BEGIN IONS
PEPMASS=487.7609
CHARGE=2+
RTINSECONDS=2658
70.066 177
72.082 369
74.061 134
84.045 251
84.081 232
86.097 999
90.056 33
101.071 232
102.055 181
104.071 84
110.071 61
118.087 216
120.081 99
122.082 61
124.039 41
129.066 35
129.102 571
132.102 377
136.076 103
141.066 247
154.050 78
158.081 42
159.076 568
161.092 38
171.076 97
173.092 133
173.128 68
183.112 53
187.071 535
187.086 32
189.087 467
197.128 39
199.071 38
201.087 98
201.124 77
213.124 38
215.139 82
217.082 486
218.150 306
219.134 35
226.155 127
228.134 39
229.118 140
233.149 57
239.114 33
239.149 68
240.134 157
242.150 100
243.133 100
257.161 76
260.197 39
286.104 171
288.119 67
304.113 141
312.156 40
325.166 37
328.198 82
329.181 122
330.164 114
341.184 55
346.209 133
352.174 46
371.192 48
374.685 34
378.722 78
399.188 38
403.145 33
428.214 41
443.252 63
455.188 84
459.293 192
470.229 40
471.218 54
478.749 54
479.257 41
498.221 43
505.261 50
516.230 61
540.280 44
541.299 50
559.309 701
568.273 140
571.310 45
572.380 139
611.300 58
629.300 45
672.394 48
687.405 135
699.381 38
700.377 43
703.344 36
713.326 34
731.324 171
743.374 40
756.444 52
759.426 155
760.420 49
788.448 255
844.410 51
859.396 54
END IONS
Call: GETDLIQKA [near certain]
Elemental formula: C41H71N11O16 | Monoisotopic mass: 973.5080 Da | Share of listed intensity explained: 39% | Cleavages seen: 7 of 8 | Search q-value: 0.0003 | Source protein: Leucine-rich PPR motif-containing protein, mitochondrial (LRPPRC, P42704) | Location: 869-877 | Species: Homo sapiens | Order not fixed by the main ion series: G1-E2
Explained peaks:
74.061 → imm(T)
84.045 → imm(E-H2O)
84.081 → imm(K-NH3)
86.097 → imm(L/I)
90.056 → y(1)
101.071 → imm(Q)
102.055 → imm(E)
159.076 → a(2)
187.071 → b(2)
201.124 → y(2)-NH3
218.150 → y(2)
288.119 → b(3)
312.156 → TDL-H2O internal
328.198 → y(3)-H2O
329.181 → y(3)-NH3
330.164 → TDL internal
346.209 → y(3)
403.145 → b(4)
443.252 → TDLI internal
459.293 → y(4)
498.221 → b(5)-H2O
516.230 → b(5)
572.380 → y(5)
611.300 → b(6)-H2O
687.405 → y(6)
788.448 → y(7)

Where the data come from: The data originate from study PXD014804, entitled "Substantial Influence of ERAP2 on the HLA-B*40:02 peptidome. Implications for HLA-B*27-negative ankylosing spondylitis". Sample origin: Homo sapiens. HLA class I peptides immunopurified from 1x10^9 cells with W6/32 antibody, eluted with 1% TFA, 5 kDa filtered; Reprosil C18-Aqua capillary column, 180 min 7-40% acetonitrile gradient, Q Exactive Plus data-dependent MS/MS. Recorded for this sample: strain: HMy2.C1R transfected with HLA-B*40:02; material: B lymphoblastoid cells; extract: HLA class I-bound peptides (W6/32 immunoaffinity, acid elution). The peptides were analyzed without enzymatic digestion. Fragmentation by HCD.